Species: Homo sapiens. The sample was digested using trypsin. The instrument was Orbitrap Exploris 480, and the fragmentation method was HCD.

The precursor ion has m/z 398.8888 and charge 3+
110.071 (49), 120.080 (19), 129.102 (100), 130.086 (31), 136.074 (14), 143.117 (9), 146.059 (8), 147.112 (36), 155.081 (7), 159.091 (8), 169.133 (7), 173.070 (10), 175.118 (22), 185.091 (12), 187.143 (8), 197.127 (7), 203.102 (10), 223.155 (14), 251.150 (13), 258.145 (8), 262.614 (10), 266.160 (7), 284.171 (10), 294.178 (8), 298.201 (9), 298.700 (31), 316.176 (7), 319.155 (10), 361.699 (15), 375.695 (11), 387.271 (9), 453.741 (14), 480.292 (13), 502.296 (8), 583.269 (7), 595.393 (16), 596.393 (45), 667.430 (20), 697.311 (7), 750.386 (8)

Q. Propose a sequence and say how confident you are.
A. HDRDLLVGAAK
Probability correct: 99%

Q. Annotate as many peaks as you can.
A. imm H = 110.071, y1-H2O = 129.102, y1-NH3 = 130.086, y1 = 147.112, b4 2+ = 262.614, b5 2+ = 319.155, b6 2+ = 375.695, b8 2+ = 453.741, b6 = 750.386

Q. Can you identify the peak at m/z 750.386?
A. You are looking at b6 at m/z 750.386, which corresponds to the first 6 residues (HDRDLL), charge 1+.